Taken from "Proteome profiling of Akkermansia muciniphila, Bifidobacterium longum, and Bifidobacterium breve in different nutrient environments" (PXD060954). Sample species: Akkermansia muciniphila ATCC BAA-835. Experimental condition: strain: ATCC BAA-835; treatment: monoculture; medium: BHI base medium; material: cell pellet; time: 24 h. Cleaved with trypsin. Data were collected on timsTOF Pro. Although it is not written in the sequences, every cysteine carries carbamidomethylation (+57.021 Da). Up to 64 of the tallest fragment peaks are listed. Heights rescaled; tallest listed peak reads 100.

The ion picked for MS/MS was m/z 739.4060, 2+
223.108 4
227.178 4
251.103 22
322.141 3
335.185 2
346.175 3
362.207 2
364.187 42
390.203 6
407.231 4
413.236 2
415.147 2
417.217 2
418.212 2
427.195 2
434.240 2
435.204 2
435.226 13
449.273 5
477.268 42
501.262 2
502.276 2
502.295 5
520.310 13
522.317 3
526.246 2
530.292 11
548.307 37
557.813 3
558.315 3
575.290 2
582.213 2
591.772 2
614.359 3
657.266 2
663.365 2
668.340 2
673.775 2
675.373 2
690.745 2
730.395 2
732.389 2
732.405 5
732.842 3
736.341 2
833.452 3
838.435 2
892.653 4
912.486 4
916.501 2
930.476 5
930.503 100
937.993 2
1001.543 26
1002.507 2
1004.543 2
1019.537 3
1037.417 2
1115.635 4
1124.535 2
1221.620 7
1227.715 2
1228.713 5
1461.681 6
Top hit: SYILAPTGLQVGMK (prob. 0.99)
Modified residues: none
Share of listed intensity explained: 73%
Cleavages seen: 9 of 13
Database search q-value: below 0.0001
Protein: Large ribosomal subunit protein uL2 (rplB, B2UMT7)
Position in protein: 102-115
Species: Akkermansia muciniphila
Measured neutral mass: 1476.797 Da
Residues the ladder does not order: S1-Y2, V11-K14
Assignments: [(223.11, "a2"), (251.10, "b2"), (346.18, "b3-H2O"), (364.19, "b3"), (417.22, "y4-NH3"), (434.24, "y4"), (449.27, "a4"), (477.27, "b4"), (520.31, "a5"), (530.29, "b5-H2O"), (548.31, "b5"), (557.81, "y11^2"), (558.32, "y11^2 iso1"), (614.36, "y12^2"), (675.37, "y6"), (730.40, "precursor-H2O^2"), (732.41, "y7"), (833.45, "y8"), (912.49, "y9-H2O"), (916.50, "b9"), (930.50, "y9"), (1001.54, "y10"), (1227.72, "y12")]